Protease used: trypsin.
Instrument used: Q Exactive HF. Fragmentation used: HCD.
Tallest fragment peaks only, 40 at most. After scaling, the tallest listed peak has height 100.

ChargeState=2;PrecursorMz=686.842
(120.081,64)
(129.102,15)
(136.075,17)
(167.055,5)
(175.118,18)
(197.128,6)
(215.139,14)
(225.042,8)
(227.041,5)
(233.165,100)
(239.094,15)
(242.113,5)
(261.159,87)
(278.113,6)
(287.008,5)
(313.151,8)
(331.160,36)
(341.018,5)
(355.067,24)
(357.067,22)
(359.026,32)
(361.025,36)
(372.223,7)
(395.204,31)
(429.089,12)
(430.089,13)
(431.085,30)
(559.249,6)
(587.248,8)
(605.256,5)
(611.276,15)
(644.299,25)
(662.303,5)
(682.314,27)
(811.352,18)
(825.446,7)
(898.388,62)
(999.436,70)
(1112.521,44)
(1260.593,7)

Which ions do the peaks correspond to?
y_1+ (175.118); y_3+ (395.204); y_5+ (611.276); y_6+ (682.314); y_7+ (811.352); y_8+ (898.388); y_9+ (999.436); y_10+ (1112.521); b_2+ (261.159); a_2+ (233.165); int LT-H2O (197.128); int LT (215.139); Imm-F (120.081); Imm-Y (136.075)

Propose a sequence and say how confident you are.
LFLTSEATDYGR, very strong, 99%

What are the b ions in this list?
b2.

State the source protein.
Reticulocalbin-2 (RCN2, Q14257), residues 294 to 305.

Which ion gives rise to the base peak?
m/z 233.165 is assigned as a_2+, that is, the first 2 residues (LF), charge 1+, minus CO.

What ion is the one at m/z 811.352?
The ion observed at m/z 811.352 is y_7+. It represents the last 7 residues (EATDYGR), charge 1+.